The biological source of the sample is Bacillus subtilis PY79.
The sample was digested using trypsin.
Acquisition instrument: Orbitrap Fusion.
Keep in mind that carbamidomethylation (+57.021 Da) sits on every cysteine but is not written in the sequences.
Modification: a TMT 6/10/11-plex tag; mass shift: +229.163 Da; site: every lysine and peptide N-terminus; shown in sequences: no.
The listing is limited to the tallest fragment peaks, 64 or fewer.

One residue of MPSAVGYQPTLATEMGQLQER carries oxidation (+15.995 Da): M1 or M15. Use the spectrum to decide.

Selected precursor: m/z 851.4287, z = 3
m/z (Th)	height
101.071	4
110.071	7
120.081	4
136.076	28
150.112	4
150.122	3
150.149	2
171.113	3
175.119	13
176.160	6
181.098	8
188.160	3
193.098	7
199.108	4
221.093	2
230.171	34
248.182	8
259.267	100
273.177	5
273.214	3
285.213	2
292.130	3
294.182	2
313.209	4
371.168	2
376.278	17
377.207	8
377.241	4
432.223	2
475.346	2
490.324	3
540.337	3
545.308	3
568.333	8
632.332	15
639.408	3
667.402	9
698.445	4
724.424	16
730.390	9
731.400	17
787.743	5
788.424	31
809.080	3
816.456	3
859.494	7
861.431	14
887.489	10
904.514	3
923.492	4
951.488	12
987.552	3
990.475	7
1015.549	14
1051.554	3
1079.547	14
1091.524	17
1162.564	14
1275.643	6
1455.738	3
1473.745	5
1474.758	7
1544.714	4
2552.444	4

Agreement with b5 at 731.400, b6 at 788.424 and y9 at 1091.524 is found for M1 but not for M15. So it is M1: M[Oxidation]PSAVGYQPTLATEMGQLQER.

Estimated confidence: 99%
Fragment matches: 175.119 y1 +R; 432.223 y3 +QE; 545.308 y4 +L; 730.390 y6 +GQ; 861.431 y7 +M; 990.475 y8 +E; 1091.524 y9 +T; 1162.564 y10 +A; 1275.643 y11 +L; 1473.745 y13 +PT; 377.207 b1 +M[Oxidation]; 632.332 b4 +PSA; 731.400 b5 +V; 788.424 b6 +G; 951.488 b7 +Y; 1079.547 b8 +Q; 1455.738 y13-18; 568.333 b4-64; 667.402 b5-64; 724.424 b6-64; 887.489 b7-64; 1015.549 b8-64; 923.492 a7; 1051.554 a8; 101.071 imm(Q); 136.076 imm(Y); 230.171 cleaved tag; 1474.758 y13 M+1